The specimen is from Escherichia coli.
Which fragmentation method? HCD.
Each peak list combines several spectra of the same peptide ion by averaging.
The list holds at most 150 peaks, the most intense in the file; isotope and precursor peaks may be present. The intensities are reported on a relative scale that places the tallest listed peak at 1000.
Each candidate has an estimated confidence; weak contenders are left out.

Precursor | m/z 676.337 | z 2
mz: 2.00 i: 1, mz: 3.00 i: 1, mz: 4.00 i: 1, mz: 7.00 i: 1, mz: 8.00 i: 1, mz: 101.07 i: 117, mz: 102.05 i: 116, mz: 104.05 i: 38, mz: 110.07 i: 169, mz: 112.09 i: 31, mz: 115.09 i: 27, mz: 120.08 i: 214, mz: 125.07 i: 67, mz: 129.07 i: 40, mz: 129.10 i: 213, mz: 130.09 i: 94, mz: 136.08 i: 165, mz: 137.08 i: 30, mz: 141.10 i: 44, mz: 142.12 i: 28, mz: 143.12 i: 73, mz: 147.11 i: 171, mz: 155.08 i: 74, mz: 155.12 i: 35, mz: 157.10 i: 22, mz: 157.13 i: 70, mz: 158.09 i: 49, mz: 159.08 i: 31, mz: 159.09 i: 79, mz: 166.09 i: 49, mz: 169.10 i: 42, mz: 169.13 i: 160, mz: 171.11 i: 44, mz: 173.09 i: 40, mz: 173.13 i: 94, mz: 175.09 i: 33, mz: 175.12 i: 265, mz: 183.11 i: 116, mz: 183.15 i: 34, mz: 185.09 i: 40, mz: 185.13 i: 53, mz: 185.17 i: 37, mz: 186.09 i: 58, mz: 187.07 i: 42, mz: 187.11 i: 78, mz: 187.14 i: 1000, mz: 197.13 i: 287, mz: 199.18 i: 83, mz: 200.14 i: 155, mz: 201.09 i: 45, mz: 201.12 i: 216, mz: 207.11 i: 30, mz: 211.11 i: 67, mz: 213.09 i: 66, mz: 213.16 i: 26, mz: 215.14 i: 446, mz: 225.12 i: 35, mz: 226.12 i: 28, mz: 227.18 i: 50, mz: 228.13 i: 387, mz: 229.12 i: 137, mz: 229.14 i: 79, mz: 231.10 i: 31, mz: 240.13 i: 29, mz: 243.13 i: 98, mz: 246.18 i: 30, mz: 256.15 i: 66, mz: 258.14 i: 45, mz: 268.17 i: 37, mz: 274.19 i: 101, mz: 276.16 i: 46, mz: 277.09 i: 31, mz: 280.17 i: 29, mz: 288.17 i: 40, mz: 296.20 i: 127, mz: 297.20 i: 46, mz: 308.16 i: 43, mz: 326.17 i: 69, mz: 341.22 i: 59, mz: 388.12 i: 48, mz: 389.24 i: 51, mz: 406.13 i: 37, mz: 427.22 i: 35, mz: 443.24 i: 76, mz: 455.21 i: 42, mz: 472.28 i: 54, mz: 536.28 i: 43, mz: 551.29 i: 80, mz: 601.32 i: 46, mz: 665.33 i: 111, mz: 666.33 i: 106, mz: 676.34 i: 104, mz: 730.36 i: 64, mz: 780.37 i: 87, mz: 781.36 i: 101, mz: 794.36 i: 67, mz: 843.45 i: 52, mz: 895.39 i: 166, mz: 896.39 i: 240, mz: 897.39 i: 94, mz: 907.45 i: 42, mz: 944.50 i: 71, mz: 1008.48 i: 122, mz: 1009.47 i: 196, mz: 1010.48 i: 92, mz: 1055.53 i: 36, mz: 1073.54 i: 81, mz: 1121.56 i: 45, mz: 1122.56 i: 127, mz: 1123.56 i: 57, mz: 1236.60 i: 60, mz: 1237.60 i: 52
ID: TLETLEEM(+15.99)LEK (prob. 99%)
Formula: C57H98N12O23S
Calculated monoisotopic mass: 1350.6588 Da
Cleavages seen: 7 of 10
From protein: DNA-binding protein H-NS (hns, P0ACF8)
Residues the ladder does not order: T1-L2, E3-T4
Peaks accounted for: imm. E (102.05), imm. M (104.05), y1-H2O (129.10), y1-NH3 (130.09), y1 (147.11), a2 (187.14), b2-H2O (197.13), b2 (215.14), y2-H2O (258.14), y2 (276.16), b3-H2O (326.17), int(EEM(+15.99)-H2O) (388.12), y3 (389.24), int(EEM(+15.99)) (406.13), b4-H2O (427.22), y4-CH4SO (472.28), y4 (536.28), y5-CH4SO (601.32), parent++ (676.34), y6-CH4SO (730.36), y6 (794.36), y7-CH4SO (843.45), y7 (907.45), y8-CH4SO (944.50), y9-CH4SO (1073.54)